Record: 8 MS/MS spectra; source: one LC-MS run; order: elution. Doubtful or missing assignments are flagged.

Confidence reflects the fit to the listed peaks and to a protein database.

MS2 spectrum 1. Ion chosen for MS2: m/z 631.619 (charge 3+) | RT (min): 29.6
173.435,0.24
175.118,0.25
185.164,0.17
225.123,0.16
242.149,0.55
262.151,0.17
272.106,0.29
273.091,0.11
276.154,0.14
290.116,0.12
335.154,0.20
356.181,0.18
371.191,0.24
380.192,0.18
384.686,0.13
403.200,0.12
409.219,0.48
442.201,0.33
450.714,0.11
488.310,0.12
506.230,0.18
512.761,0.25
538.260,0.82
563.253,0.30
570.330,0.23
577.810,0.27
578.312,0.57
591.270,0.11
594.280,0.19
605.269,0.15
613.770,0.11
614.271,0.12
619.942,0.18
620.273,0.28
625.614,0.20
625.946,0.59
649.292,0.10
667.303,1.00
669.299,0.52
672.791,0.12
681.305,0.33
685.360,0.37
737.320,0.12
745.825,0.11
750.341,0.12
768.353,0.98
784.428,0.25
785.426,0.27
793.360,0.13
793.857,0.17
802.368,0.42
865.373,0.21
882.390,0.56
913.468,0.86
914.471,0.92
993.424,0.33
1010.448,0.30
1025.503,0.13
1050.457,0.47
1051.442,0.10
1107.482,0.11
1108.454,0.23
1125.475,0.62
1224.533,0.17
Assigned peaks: 175.118 y1; 262.151 y2; 409.219 y3; 538.260 y4; 667.303 y5; 882.390 y7; 1010.448 y8; 1224.533 y10; 681.305 y11^2; 745.825 y12^2; 802.368 y13^2; 290.116 b2; 403.200 b3; 669.299 b5; 335.154 b5^2; 384.686 b6^2; 442.201 b7^2; 506.230 b8^2; 563.253 b9^2; 613.770 b10^2; 649.292 y5-18; 672.791 y11-17^2; 737.320 y12-17^2; 793.360 y13-18^2; 793.857 y13-17^2; 272.106 b2-18; 273.091 b2-17; 1107.482 b9-18; 625.614 precursor-18^3; 625.946 precursor-17^3; 380.192 internal-IEH; 614.271 b10^2 M+1
Putative peptide: C[+58.0055]KIEHVDQNTEEFSR (90%)

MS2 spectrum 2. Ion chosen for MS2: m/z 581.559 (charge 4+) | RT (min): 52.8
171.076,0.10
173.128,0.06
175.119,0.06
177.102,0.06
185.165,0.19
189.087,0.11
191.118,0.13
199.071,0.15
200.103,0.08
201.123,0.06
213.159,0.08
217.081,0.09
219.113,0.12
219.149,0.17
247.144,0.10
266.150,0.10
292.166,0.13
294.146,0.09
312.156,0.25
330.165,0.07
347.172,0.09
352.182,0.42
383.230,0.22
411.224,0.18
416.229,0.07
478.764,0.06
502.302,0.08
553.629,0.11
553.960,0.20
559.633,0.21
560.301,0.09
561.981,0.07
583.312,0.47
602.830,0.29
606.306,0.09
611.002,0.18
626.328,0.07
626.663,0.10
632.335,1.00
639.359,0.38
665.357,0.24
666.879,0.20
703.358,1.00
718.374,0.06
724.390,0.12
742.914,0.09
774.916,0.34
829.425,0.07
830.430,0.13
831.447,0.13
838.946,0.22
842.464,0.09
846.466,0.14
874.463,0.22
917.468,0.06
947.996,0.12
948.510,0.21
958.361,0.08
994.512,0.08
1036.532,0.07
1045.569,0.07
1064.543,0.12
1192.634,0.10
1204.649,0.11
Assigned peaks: 175.119 y1; 606.306 y5; 703.358 y6; 352.182 y6^2; 831.447 y7; 416.229 y7^2; 994.512 y8; 1204.649 y10; 602.830 y10^2; 666.879 y11^2; 724.390 y12^2; 774.916 y13^2; 838.946 y14^2; 559.633 y14^3; 874.463 y15^2; 583.312 y15^3; 947.996 y16^2; 632.335 y16^3; 217.081 b2; 330.165 b3; 665.357 b12^2; 639.359 y6-64; 742.914 y13-64^2; 830.430 y14-17^2; 842.464 y15-64^2; 1045.569 y18-17^2; 199.071 b2-18; 312.156 b3-18; 411.224 b4-18; 189.087 a2; 173.128 internal-SL-28; 185.165 internal-LV-28; 191.118 internal-FA-28; 200.103 internal-AQ; 201.123 internal-SL; 213.159 internal-LV; 219.113 internal-FA; 219.149 internal-VF-28; 247.144 internal-VF; 292.166 internal-YK; 347.172 internal-FAQ; 502.302 internal-KPIY; 948.510 y16^2 M+1
Putative peptide: ESLVFAQTDKPIYKPGQM(+15.99)VR (99%)

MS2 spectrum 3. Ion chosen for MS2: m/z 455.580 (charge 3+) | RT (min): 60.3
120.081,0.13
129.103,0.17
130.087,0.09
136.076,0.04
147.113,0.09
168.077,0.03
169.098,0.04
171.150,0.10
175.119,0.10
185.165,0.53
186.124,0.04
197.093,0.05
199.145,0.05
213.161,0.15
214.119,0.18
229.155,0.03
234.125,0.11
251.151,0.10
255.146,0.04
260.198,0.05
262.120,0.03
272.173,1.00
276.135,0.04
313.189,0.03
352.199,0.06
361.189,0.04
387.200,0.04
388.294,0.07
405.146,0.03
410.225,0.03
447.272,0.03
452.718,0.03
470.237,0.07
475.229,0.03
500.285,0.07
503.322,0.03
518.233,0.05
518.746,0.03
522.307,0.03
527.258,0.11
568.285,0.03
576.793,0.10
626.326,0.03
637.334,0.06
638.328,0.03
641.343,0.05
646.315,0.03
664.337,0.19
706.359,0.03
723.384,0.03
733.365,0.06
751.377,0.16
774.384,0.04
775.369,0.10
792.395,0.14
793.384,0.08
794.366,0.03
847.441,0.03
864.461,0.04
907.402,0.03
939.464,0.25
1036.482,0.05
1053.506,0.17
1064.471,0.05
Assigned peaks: 147.113 y1; 260.198 y2; 388.294 y3; 503.322 y4; 664.337 y5; 792.395 y6; 939.464 y7; 470.237 y7^2; 1053.506 y8; 527.258 y8^2; 576.793 y9^2; 626.326 y10^2; 213.161 b2; 129.103 y1-18; 130.087 y1-17; 774.384 y6-18; 775.369 y6-17; 1036.482 y8-17; 518.746 y8-17^2; 568.285 y9-17^2; 185.165 a2; 171.150 internal-VV-28; 186.124 internal-VN-28; 199.145 internal-VV; 214.119 internal-VN; 234.125 internal-NF-28; 262.120 internal-NF; 276.135 internal-FQ; 313.189 internal-VVN; 361.189 internal-VNF; 405.146 internal-C[+58.0055]DK; 518.233 internal-C[+58.0055]DKL; 120.081 Imm-F
Putative peptide: LVVNFQC[+58.0055]DKLK (90%)
Another precursor seems to contribute: LHTLGDNLLDPR [z=3] - 175.119 y1; 251.151 b2; 272.173 y2; 352.199 b3; 387.200 y3; 500.285 y4; 522.307 b5; 637.334 b6; 751.377 b7; 864.461 b8

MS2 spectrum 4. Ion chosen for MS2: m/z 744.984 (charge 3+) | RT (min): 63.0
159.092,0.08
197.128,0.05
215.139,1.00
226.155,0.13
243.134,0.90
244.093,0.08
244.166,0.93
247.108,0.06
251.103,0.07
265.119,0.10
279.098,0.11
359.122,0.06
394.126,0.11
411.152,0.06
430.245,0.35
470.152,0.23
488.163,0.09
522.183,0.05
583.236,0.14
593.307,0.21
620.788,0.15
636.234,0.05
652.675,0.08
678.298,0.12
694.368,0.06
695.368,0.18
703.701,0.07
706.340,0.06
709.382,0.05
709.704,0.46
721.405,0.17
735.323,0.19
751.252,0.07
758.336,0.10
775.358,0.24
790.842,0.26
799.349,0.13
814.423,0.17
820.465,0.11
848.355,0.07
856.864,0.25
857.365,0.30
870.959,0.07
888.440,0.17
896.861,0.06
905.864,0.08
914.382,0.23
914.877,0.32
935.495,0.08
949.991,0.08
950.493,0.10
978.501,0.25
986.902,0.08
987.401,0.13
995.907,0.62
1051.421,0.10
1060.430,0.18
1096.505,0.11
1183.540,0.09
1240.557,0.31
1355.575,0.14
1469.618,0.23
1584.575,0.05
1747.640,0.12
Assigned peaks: 244.166 y2; 430.245 y3; 593.307 y4; 721.405 y5; 820.465 y6; 935.495 y7; 1096.505 y8; 1183.540 y9; 1240.557 y10; 620.788 y10^2; 1355.575 y11; 678.298 y11^2; 1469.618 y12; 735.323 y12^2; 799.349 y13^2; 856.864 y14^2; 914.382 y15^2; 995.907 y16^2; 1060.430 y17^2; 243.134 b2; 636.234 b5; 226.155 y2-18; 790.842 y13-17^2; 848.355 y14-17^2; 905.864 y15-17^2; 987.401 y16-17^2; 1051.421 y17-18^2; 986.902 b16-17^2; 215.139 a2; 244.093 internal-DQ; 251.103 internal-YD-28; 279.098 internal-YD; 359.122 internal-DDQ; 394.126 internal-YDD; 522.183 internal-YDDQ; 159.092 Imm-W; 857.365 y14^2 M+1; 914.877 y15^2 M+1
Putative peptide: IEYDDQNDGSC[+58.0055]DVKYWPK (90%)

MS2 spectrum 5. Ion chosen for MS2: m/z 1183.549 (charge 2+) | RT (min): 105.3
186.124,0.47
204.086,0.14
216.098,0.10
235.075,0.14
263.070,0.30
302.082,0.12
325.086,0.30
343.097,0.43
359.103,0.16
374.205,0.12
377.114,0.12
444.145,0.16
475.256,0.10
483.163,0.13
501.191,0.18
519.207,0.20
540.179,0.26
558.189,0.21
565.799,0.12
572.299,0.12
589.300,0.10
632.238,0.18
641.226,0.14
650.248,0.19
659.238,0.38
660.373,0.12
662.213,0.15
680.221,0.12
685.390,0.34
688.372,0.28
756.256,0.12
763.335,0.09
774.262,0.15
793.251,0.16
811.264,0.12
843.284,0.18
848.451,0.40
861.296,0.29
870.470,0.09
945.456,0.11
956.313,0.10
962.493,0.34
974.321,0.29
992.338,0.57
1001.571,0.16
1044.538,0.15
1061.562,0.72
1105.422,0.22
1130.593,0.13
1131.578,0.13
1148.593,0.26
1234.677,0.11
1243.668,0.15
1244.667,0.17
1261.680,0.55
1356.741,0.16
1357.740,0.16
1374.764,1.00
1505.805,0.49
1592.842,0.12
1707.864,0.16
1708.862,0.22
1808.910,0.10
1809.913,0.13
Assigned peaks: 343.097 y2; 444.145 y3; 558.189 y5; 659.238 y6; 774.262 y7; 861.296 y8; 992.338 y9; 1105.422 y10; 374.205 b4; 572.299 b6; 685.390 b7; 848.451 b8; 962.493 b9; 1061.562 b10; 1148.593 b11; 1261.680 b12; 1374.764 b13; 1505.805 b14; 1592.842 b15; 1707.864 b16; 1808.910 b17; 325.086 y2-18; 540.179 y5-18; 641.226 y6-18; 756.256 y7-18; 843.284 y8-18; 974.321 y9-18; 1044.538 b10-17; 1130.593 b11-18; 1131.578 b11-17; 565.799 b11-18^2; 1243.668 b12-18; 1244.667 b12-17; 1356.741 b13-18; 1357.740 b13-17; 186.124 internal-GK; 216.098 internal-TGG; 235.075 internal-TC[+58.0055]-28; 263.070 internal-TC[+58.0055]; 377.114 internal-GGTC[+58.0055]; 475.256 internal-PTLY; 589.300 internal-PTLYN; 688.372 internal-PTLYNV; 1708.862 b16 M+1; 1809.913 b17 M+1
Putative peptide: STGKPTLYNVSLIMSDTGGTC[+58.0055]Y (90%)

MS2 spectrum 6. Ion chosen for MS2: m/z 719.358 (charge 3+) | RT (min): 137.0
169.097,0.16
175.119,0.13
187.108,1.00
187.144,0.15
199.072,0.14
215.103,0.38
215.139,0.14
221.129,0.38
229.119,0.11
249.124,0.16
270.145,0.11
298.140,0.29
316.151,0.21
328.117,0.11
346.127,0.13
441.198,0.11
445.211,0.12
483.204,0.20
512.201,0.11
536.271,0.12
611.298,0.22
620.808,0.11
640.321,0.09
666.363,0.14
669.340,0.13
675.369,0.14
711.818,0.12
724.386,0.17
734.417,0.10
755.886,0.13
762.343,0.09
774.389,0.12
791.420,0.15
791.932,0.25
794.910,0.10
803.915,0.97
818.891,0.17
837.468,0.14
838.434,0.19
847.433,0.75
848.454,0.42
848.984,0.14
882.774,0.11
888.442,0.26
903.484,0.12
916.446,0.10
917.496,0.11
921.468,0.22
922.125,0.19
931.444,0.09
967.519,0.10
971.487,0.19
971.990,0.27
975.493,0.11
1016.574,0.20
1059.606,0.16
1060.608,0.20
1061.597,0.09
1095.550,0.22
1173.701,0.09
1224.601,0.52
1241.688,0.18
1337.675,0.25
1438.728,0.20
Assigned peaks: 175.119 y1; 483.204 y3; 611.298 y4; 724.386 y5; 837.468 y6; 1095.550 y8; 1224.601 y9; 1337.675 y10; 669.340 y10^2; 1438.728 y11; 803.915 y13^2; 847.433 y14^2; 971.487 y16^2; 215.103 b2; 316.151 b3; 794.910 y13-18^2; 838.434 y14-18^2; 298.140 b3-18; 445.211 b4-18; 187.108 a2; 169.097 internal-PA; 187.144 internal-TI-28; 215.139 internal-TI; 221.129 internal-TF-28; 249.124 internal-TF; 270.145 internal-PAT; 971.990 y16^2 M+1
Putative peptide: DVTFSPATIEEELIKFC[+58.0055]R (90%)

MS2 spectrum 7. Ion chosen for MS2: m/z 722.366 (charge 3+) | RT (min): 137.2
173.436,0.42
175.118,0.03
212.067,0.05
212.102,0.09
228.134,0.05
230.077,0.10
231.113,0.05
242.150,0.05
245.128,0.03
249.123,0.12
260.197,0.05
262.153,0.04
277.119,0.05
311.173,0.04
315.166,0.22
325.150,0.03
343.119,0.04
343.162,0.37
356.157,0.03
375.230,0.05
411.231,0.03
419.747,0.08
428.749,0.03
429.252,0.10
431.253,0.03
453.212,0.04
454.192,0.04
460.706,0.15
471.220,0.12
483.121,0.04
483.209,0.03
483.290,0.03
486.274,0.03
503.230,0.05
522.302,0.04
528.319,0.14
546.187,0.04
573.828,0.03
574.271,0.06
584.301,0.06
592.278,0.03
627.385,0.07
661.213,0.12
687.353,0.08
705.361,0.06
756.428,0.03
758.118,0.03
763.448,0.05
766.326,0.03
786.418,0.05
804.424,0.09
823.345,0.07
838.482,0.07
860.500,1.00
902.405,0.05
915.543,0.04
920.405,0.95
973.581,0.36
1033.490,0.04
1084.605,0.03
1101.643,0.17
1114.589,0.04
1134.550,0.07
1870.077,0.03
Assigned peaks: 260.197 y2; 375.230 y3; 766.326 y6; 823.345 y7; 920.405 y8; 460.706 y8^2; 1033.490 y9; 1134.550 y10; 277.119 b2; 592.278 b5; 705.361 b6; 804.424 b7; 902.405 y8-18; 356.157 b3-18; 503.230 b4-18; 574.271 b5-18; 687.353 b6-18; 786.418 b7-18; 1114.589 b10-18; 249.123 a2; 429.252 internal-PFAL; 528.319 internal-PFALV; 546.187 internal-PGTC[+58.0055]E; 627.385 internal-PFALVV; 661.213 internal-PGTC[+58.0055]ED
Putative peptide: EFPFALVVQTLPGTC[+58.0055]EDLK (90%)

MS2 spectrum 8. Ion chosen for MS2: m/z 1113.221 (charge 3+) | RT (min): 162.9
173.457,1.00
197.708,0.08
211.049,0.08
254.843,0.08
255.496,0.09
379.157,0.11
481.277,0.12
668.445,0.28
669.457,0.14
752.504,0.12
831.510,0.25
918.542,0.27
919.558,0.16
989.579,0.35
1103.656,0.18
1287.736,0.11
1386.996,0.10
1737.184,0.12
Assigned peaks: 668.445 y6; 831.510 y7; 918.542 y8; 989.579 y9; 1287.736 y12; 669.457 y6 M+1; 919.558 y8 M+1
Putative peptide: DSVNPGVMVLLSC[+58.0055]GALSSTC[+58.0055]GQLASYPLALVR (60%); else anything else (40%)

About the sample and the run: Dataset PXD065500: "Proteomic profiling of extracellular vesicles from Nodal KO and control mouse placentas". This one is from Mus musculus. Extracellular vesicles were isolated from embryonic day 10.5 placentas of control mice and mice with a uterine-specific Nodal knockout. Proteomes of the vesicles were compared to see whether they reflect impaired placentation and midgestational pregnancy complications. Recorded for this sample: material: placental extracellular vesicles; time: embryonic day 10.5; extract: size exclusion chromatography EVs, gel band. Proteins were subjected to digestion with trypsin. Spectrometer: Orbitrap Fusion.